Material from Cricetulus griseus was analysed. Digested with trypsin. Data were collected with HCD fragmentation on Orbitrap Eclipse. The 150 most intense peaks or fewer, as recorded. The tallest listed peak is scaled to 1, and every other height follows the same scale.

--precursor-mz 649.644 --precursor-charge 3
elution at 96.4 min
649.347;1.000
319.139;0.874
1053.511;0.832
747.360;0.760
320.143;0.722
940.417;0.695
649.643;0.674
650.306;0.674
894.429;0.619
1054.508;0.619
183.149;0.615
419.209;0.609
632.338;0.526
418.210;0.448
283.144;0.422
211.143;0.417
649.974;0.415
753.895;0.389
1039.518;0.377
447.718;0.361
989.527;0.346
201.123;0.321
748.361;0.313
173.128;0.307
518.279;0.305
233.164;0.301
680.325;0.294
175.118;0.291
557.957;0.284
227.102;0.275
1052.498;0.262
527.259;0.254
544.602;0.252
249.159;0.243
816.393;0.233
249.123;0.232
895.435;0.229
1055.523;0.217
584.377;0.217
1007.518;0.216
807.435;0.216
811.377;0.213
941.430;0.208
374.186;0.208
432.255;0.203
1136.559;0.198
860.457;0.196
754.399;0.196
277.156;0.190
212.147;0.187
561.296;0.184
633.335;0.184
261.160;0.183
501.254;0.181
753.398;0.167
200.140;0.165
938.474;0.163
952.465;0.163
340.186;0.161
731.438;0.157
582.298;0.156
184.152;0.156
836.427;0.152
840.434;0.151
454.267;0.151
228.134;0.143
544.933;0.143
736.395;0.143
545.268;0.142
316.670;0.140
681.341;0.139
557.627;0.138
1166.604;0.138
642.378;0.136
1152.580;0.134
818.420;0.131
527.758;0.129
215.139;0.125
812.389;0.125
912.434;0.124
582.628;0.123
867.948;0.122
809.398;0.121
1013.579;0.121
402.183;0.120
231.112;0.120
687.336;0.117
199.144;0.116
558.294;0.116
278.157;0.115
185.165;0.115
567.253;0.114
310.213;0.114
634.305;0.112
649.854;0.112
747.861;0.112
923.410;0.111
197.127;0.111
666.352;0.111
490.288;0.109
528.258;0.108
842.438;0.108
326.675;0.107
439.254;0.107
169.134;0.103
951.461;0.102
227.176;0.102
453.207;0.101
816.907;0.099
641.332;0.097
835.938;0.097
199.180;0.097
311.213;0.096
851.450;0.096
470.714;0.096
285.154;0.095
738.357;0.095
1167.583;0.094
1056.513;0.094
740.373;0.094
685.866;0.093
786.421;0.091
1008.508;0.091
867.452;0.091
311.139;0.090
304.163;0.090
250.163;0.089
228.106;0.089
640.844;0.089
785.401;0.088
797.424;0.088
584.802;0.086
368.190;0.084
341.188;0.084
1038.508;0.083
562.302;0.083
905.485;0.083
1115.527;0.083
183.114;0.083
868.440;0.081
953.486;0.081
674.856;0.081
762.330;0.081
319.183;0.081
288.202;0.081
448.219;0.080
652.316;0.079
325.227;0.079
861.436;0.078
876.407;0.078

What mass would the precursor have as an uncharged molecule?
It comes to 1945.910 Da, via (m/z − 1.00728) × 3.

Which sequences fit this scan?
* SDLHNLMELFDAEKER [99%]

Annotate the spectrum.
175.118 = y1, 304.163 = y2, 316.670 = y5(2+), 374.186 = y6(2+), 432.255 = y3, 447.718 = y7(2+), 448.219 = y7(2+) M+1, 453.207 = b4, 470.714 = b8(2+), 527.259 = b9(2+), 527.758 = b9(2+) M+1, 528.258 = b9(2+) M+2, 544.602 = y13(3+), 544.933 = y13(3+) M+1, 545.268 = y13(3+) M+2, 561.296 = y4, 562.302 = y4 M+1, 567.253 = b5, 632.338 = y5, 634.305 = y10(2+), 649.643 = prec(3+), 649.974 = prec(3+) M+1, 650.306 = prec(3+) M+2, 680.325 = b6, 747.360 = y6, 748.361 = y6 M+1, 811.377 = b7, 816.393 = y13(2+), 876.407 = y7-H2O, 894.429 = y7, 895.435 = y7 M+1, 940.417 = b8, 1007.518 = y8, 1053.511 = b9, 1054.508 = b9 M+1, 1136.559 = y9
Probably co-isolated: IFTMAEVYGIR, charge 2, m/z 650.34; its peaks: 261.160 = b2, 288.202 = y2, 736.395 = y6, 807.435 = y7, 938.474 = y8, 1039.518 = y9